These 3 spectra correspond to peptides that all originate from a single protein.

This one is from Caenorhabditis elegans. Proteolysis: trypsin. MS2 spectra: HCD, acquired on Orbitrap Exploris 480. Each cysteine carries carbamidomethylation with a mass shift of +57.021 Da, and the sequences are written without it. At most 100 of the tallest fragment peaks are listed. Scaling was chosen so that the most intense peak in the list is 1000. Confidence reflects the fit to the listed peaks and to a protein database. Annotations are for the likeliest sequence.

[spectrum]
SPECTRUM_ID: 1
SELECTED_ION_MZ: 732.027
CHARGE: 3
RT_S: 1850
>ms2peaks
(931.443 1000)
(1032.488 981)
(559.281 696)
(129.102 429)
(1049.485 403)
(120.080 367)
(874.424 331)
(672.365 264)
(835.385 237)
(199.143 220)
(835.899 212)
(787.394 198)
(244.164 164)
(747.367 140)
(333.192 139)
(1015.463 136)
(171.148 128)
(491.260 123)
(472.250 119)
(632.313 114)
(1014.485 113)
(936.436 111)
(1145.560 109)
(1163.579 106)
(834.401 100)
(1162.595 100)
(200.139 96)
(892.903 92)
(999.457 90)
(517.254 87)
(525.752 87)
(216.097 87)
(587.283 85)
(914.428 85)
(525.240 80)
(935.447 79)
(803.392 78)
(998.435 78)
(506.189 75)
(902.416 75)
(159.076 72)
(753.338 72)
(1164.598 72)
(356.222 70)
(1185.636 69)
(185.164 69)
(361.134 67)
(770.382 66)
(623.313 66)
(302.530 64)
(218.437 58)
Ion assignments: y2 +PK (244.164) | y4 +NN (472.250) | y5 +S (559.281) | y6 +I (672.365) | y7 +D (787.394) | y8 +S (874.424) | y9 +G (931.443) | y10 +T (1032.488) | y11 +I (1145.560) | b3 +LKN (356.222) | b6 +DEF (747.367) | b7 +S (834.401) | b8 +T (935.447) | b9 +N (1049.485) | b9++ (525.240) | b11++ +IT (632.313) | y1-H2O (129.102) | y9-NH3 (914.428) | y10-H2O (1014.485) | y10-NH3 (1015.463) | b11-H2O++ (623.313) | b14-NH3++ (753.338) | internal TG (159.076) | internal TN (216.097) | internal TGSD (361.134) | internal NDEF (506.189) | Imm-F (120.080)
Best candidate: LKNDEFSTNITGSDISNNPK - very high

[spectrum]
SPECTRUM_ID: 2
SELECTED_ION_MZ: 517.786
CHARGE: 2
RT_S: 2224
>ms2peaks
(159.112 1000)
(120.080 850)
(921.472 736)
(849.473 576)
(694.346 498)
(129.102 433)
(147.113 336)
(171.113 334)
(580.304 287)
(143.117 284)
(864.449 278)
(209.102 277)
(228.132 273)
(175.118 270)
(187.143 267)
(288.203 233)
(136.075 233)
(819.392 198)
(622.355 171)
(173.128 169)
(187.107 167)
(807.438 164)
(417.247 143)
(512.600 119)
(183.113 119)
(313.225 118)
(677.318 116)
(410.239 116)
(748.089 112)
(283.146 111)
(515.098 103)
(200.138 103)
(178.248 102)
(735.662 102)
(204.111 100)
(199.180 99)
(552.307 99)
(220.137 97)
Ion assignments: y1 +R (175.118) | y2 +L (288.203) | y3 +E (417.247) | y4 +Y (580.304) | y5 +N (694.346) | y6 +L (807.438) | y7 +G (864.449) | y8 +G (921.472) | b2 +LG (171.113) | b3 +G (228.132) | y5-NH3 (677.318) | a2 (143.117) | a3 (200.138) | Imm-Y (136.075)
Best candidate: LGGLNYELR - very high

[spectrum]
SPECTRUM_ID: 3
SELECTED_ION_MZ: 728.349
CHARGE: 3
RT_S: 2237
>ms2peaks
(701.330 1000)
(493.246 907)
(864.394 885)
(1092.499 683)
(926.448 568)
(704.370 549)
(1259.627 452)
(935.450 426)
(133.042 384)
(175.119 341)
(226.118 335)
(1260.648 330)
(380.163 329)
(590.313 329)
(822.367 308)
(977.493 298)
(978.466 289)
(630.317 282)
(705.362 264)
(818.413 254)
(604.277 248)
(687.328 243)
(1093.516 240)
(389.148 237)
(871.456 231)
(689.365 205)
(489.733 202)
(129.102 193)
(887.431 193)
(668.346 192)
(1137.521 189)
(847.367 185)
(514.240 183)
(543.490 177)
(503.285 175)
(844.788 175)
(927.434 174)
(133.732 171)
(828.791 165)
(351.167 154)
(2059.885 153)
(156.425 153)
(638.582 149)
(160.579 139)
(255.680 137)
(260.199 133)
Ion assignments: y1 +R (175.119) | y4 +QTV (503.285) | y6 +NS (704.370) | y7 +C (864.394) | y8 +L (977.493) | y9 +D (1092.499) | b3 +NQH (380.163) | b4 +I (493.246) | b5 +P (590.313) | b6 +V (689.365) | b7 +E (818.413) | b8++ +C (489.733) | y7-NH3 (847.367) | internal VEC (389.148) | Imm-C(cam) (133.042)
Best candidate: NQHIPVECLDLCNSQTVR - very high

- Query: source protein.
  Piwi-like protein (sago-1, A0A0T7CIX3).

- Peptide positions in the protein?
  LKNDEFSTNITGSDISNNPK (135-154), NQHIPVECLDLCNSQTVR (378-395), LGGLNYELR (604-612).

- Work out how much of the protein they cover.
  47 out of 881 residues (5%).